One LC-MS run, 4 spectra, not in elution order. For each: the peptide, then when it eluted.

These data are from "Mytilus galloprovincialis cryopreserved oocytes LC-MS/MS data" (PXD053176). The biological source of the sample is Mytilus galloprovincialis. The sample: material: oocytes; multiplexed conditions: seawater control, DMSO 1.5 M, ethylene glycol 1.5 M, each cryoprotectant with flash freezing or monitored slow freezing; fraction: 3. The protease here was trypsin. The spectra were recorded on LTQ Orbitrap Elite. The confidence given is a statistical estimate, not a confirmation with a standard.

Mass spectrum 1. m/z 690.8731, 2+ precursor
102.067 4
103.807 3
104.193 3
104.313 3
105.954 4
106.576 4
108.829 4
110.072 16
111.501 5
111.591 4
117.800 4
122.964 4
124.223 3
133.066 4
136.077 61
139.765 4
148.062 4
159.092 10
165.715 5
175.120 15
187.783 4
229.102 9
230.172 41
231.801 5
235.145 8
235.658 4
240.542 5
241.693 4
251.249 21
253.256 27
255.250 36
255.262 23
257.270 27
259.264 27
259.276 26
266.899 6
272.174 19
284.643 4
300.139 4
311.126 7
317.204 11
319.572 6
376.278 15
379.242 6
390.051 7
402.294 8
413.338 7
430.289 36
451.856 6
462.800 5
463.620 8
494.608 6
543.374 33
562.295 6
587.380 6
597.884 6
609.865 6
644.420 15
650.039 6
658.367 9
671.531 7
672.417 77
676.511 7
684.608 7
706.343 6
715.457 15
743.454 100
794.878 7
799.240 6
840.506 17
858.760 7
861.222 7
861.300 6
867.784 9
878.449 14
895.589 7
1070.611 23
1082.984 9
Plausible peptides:
1. (tmt)-SLIEAPMVYE: probable
What each peak is: 136.077 (Imm-Y); 148.062 (y1); 230.172 (intact tag); 300.139 (APM internal); 311.126 (y2); 317.204 (b1); 402.294 (a2); 430.289 (b2); 543.374 (b3); 644.420 (a4); 672.417 (b4); 715.457 (a5); 743.454 (b5); 840.506 (b6); 1070.611 (b8)
Eluted at 158.2 min

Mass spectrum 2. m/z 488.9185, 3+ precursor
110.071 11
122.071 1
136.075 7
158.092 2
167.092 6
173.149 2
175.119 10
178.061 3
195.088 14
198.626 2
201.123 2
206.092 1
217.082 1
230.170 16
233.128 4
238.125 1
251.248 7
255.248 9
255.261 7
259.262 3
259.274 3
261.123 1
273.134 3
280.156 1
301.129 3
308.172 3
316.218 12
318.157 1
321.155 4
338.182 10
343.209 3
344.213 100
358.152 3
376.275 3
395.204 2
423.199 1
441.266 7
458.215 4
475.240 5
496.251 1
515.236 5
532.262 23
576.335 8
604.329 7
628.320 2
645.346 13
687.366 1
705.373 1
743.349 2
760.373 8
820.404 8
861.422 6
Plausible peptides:
1. (tmt)-NPYTDIGHYR: confident
What each peak is: 110.071 (Imm-H); 136.075 (Imm-Y); 158.092 (y1-17); 167.092 (GH-28 internal); 175.119 (y1); 195.088 (GH internal); 217.082 (TD internal); 230.170 (intact tag); 233.128 (PY-28 internal); 238.125 (y3^2); 261.123 (PY internal); 273.134 (HY-28 internal); 301.129 (HY internal); 308.172 (IGH internal); 316.218 (a1); 321.155 (y2-17); 338.182 (y2); 344.213 (b1); 358.152 (GHY internal); 423.199 (DIGH internal); 441.266 (b2); 458.215 (y3-17); 475.240 (y3); 515.236 (y4-17); 532.262 (y4); 576.335 (a3); 604.329 (b3); 628.320 (y5-17); 645.346 (y5); 687.366 (b4-18); 705.373 (b4); 743.349 (y6-17); 760.373 (y6); 820.404 (b5); 861.422 (y7)
Eluted at 79.1 min

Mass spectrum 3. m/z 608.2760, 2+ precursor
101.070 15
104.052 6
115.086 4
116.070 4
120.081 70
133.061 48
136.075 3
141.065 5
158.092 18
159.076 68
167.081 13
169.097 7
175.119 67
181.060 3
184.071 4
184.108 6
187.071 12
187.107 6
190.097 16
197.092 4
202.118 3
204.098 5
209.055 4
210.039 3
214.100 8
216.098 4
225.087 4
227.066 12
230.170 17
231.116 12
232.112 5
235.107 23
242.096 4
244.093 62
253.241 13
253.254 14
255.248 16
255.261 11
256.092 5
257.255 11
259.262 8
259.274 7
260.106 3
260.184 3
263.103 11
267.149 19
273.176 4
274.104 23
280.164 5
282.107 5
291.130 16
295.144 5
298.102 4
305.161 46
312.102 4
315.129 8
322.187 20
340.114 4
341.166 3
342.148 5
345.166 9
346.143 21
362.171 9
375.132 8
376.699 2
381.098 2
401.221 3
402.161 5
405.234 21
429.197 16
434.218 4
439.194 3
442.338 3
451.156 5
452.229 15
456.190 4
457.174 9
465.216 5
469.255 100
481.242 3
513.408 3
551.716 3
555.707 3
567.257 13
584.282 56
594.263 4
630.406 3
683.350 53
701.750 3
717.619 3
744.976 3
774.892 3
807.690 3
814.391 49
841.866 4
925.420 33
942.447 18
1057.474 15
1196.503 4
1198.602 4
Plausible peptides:
1. SADQMVDFFR: confident
What each peak is: 101.070 (Imm-Q); 104.052 (Imm-M); 120.081 (Imm-F); 141.065 (b2-18); 158.092 (y1-17); 159.076 (b2); 175.119 (y1); 187.071 (AD internal); 216.098 (DQ-28 internal); 231.116 (MV internal); 232.112 (QM-28 internal); 235.107 (DF-28 internal); 244.093 (DQ internal); 256.092 (b3-18); 260.106 (QM internal); 263.103 (DF internal); 267.149 (FF-28 internal); 274.104 (b3); 295.144 (FF internal); 305.161 (y2-17); 315.129 (ADQ internal); 322.187 (y2); 346.143 (MVD internal); 362.171 (VDF internal); 375.132 (DQM internal); 402.161 (b4); 452.229 (y3-17); 469.255 (y3); 567.257 (y4-17); 584.282 (y4); 683.350 (y5); 814.391 (y6); 925.420 (y7-17); 942.447 (y7); 1057.474 (y8)
Eluted at 125.8 min

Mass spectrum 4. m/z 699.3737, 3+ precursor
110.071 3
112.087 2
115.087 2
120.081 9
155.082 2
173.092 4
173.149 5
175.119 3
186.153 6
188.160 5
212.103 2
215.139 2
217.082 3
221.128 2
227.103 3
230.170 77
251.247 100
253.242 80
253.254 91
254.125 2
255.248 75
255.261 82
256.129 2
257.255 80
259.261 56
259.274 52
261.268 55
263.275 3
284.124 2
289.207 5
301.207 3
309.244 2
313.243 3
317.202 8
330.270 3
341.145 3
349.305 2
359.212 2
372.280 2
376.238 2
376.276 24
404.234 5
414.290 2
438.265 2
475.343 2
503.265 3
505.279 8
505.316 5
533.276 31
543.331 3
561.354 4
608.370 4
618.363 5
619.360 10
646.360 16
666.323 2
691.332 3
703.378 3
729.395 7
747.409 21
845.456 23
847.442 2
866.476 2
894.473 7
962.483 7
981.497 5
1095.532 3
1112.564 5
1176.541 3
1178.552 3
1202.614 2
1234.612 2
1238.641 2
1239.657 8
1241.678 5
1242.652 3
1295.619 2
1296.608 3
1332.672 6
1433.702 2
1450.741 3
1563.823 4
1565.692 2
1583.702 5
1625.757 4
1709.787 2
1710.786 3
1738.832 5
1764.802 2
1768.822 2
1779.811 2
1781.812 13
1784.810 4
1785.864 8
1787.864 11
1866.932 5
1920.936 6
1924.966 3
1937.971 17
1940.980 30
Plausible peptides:
1. (tmt)-SSEITFSNRPENEK(tmt): confident
What each peak is: 112.087 (Imm-R-17); 120.081 (Imm-F); 230.170 (intact tag); 289.207 (a1); 317.202 (b1); 376.238 (a2); 376.276 (y1); 404.234 (b2); 505.279 (a3); 505.316 (y2); 533.276 (b3); 618.363 (a4); 619.360 (y3); 646.360 (b4); 729.395 (b5-18); 747.409 (b5); 845.456 (y5); 866.476 (a6); 894.473 (b6); 981.497 (b7); 1234.612 (b9-17); 1332.672 (y9-17); 1433.702 (y10-17); 1450.741 (y10); 1563.823 (y11)
Eluted at 77.6 min